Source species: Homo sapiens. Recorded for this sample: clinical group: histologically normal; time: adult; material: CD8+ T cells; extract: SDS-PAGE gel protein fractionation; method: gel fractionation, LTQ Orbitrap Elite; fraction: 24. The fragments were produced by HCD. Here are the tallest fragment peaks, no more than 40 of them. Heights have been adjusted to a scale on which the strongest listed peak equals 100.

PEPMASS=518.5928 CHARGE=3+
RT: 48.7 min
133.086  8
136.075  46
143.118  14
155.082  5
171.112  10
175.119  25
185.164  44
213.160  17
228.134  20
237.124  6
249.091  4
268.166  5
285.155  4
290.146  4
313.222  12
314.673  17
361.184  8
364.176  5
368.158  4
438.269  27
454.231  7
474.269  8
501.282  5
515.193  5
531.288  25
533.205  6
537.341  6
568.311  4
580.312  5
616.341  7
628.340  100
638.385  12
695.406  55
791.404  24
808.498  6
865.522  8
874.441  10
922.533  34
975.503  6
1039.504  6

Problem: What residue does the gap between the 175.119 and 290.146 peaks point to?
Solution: Delta = 115.027; match: aspartate (D) (residue mass 115.027).

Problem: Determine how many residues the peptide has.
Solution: Length: 15 residues.

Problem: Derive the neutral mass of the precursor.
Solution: First m/z − 1.00728, then × 3: 1552.757 Da.

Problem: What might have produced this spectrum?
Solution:
#1 VLSGGTTM[Oxidation]YPGIADR	99%

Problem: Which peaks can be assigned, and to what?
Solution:
136.075,Imm-Y
143.118,internal GI-CO
155.082,internal PG
171.112,internal GI
175.119,y1
185.164,a2
213.160,b2
249.091,internal TM[Oxidation]
268.166,internal PGI
290.146,y2
314.673,y6^2
361.184,y3
454.231,internal PGIAD
474.269,y4
531.288,y5
628.340,y6
791.404,y7
874.441,y8-CH4SO

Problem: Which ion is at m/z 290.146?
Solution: The peak at m/z 290.146 is the ion y2, which here means the last 2 residues (DR), charge 1+.